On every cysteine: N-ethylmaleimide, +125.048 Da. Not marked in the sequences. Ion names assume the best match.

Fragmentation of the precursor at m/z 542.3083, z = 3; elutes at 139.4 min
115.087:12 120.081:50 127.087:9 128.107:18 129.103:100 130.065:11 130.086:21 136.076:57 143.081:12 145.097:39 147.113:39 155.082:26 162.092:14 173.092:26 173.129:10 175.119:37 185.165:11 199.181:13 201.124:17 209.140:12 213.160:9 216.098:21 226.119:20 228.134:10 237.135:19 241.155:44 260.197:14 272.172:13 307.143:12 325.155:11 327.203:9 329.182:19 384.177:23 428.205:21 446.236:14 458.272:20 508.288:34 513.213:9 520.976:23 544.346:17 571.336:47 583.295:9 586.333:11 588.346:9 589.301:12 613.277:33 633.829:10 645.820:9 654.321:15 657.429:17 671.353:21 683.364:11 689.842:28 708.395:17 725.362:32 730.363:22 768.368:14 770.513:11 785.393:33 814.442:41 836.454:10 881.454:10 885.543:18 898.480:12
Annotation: 147.113 y1 +K | 260.197 y2 +I | 544.346 y5 +GQV | 657.429 y6 +L | 770.513 y7 +I | 885.543 y8 +D | 237.135 b2 +HV | 513.213 b4 +EM[Oxidation] | 428.205 b7²⁺ +VKD | 633.829 b11²⁺ | 683.364 b12²⁺ +V | 129.103 y1-H2O | 130.086 y1-NH3 | 209.140 a2 | 520.976 precursor-CH4SO³⁺
Possible sequences:
* HVEM[Oxidation]VKDILGQVIK (confidence 0.99)
Monoisotopic mass: 1623.9018 Da | Precursor mass error: +0.8 ppm | Cleavages seen: 9 of 13 | Measured neutral mass: 1623.903 Da
Further peaks fit a co-eluting peptide: M[Oxidation]THNLLLNYGLYR (3+, m/z 541.95): 175.119 y1 | 508.288 y4 | 613.277 b5 | 671.353 y5 | 785.393 y6 | 898.480 y7

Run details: The sample analysed here came from Drosophila melanogaster. Enzyme used for proteolysis: trypsin. The peptide ions were fragmented by HCD; the mass spectrometer was Q Exactive Plus.